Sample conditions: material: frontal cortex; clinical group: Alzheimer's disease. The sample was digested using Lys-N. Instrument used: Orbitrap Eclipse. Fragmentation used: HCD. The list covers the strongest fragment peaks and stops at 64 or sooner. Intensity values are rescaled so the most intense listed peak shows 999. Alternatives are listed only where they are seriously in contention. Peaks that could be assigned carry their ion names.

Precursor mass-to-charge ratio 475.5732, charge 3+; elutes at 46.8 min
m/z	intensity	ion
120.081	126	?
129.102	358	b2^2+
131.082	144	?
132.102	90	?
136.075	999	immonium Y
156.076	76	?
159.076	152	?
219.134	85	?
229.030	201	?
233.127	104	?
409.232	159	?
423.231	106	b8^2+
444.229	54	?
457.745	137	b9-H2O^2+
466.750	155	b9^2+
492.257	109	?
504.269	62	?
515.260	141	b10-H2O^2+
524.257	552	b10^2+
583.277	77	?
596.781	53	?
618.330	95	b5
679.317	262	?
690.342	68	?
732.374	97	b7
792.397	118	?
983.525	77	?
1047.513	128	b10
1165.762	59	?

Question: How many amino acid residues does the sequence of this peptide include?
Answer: Residues: 13.

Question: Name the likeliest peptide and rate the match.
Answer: KKM(+15.99)DVGGLSDPYV 99%